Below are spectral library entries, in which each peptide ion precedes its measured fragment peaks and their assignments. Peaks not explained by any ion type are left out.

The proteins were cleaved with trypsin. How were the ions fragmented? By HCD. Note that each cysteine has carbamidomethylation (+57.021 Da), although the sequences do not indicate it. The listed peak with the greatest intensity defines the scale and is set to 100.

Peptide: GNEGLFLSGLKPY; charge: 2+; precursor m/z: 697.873
'145.061','7' int SG
'155.045','26' b2-NH3
'171.113','12' int GL
'172.072','40' b2
'183.114','9' int LS-H2O
'187.071','9' int EG
'201.125','8' int LS
'233.166','7' int LF-CO
'240.135','12' int LSG-H2O
'242.187','11' int LK
'258.145','11' int LSG
'261.158','7' int LF
'279.134','100' y2
'284.088','16' b3-NH3
'299.209','7' int GLK
'300.158','7' int EGL
'301.115','9' b3
'318.182','7' int GLF
'341.110','41' b4-NH3
'358.137','11' b4
'371.230','17' int LSGL
'386.241','8' int SGLK
'405.217','13' int FLSG
'407.230','33' y3
'443.224','17' a5
'454.198','12' b5-NH3
'471.222','8' b5
'577.335','11' y5
'601.265','16' b6-NH3
'664.369','31' y6
'777.455','20' y7
'1094.621','8' y10
Certainty: confident

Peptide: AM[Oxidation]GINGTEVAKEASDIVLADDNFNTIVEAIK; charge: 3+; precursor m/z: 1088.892
'229.119','8' int EV
'260.197','6' y2
'274.104','6' int ASD
'300.156','7' int EVA
'314.172','5' int EAI
'316.150','11' int SDI
'328.188','5' int DIV
'331.235','11' y3
'342.204','5' int IVE
'387.189','11' int GTEV
'403.147','44' int EASD
'415.218','8' int SDIV
'460.278','20' y4
'559.348','26' y5
'672.433','9' y6
'773.480','6' y7
'887.520','13' y8
'1034.596','9' y9
'1148.632','15' y10
'1263.662','24' y11
'1378.690','68' y12
'1432.705','7' y13-NH3
'1449.729','100' y13
'1544.794','6' y14-H2O
'1545.773','8' y14-NH3
'1562.808','99' y14
'1661.888','47' y15
'1774.961','5' y16
Certainty: probable

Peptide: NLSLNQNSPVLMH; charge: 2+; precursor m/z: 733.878
'156.077','57' y1
'173.129','29' int LS-CO
'200.140','100' a2
'201.123','26' int LS
'211.107','28' b2-NH3
'228.135','84' b2
'297.156','61' b3-H2O
'315.168','53' b3
'400.198','31' y3
'596.327','41' y5
'683.350','34' y6
'1039.505','27' y9
'1239.619','33' y11
Certainty: confident

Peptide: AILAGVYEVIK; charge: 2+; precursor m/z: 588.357
'129.102','18' y1-H2O
'130.087','5' y1-NH3
'136.076','35' imm(Y)
'147.113','23' y1
'157.134','100' a2
'185.129','59' b2
'186.129','7' b2 iso1
'199.180','13' int IL-CO
'227.177','8' int IL
'228.135','35' int AGV
'260.197','11' y2
'293.115','9' int YE
'298.213','17' b3
'359.266','8' y3
'449.205','12' int GVYE
'651.370','15' y5
'807.459','44' y7
'878.500','37' y8
'991.581','27' y9
Certainty: confident